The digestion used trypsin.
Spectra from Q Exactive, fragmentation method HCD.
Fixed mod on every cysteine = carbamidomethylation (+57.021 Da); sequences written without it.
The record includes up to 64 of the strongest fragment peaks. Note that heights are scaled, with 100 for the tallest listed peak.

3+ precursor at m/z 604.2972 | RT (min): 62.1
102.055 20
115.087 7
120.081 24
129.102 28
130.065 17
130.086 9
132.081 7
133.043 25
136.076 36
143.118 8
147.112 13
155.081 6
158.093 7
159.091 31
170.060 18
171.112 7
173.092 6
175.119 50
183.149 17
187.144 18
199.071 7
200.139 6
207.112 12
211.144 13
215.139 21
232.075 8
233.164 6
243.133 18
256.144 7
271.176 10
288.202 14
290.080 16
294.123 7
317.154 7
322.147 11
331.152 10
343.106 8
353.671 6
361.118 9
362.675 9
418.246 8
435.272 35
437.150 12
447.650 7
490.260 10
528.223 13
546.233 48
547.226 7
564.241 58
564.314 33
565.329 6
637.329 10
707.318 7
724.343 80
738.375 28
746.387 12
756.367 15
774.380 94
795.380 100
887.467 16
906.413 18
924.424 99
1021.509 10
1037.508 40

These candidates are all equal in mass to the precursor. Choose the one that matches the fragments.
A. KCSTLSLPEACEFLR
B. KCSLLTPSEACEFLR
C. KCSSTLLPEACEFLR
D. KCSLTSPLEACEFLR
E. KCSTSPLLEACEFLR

Candidate E, KCSTSPLLEACEFLR.

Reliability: 99%
Fragment ions:
175.119	y(1)
288.202	y(2)
435.272	y(3)
564.314	y(4)
724.343	y(5)
362.675	y(5) 2+
795.380	y(6)
924.424	y(7)
1037.508	y(8)
564.241	b(5)
331.152	b(6) 2+
774.380	b(7)
887.467	b(8)
158.093	y(1)-NH3
271.176	y(2)-NH3
418.246	y(3)-NH3
707.318	y(5)-NH3
353.671	y(5)-H2O 2+
906.413	y(7)-H2O
546.233	b(5)-H2O
322.147	b(6)-H2O 2+
756.367	b(7)-H2O
746.387	a(7)
183.149	int(PL-CO)
211.144	int(PL)
215.139	int(LE-CO)
232.075	int(AC)
243.133	int(LE)
290.080	int(CE)
343.106	int(EAC-H2O)
361.118	int(EAC)
437.150	int(CEF)
102.055	imm E
120.081	imm F
133.043	imm C(cam)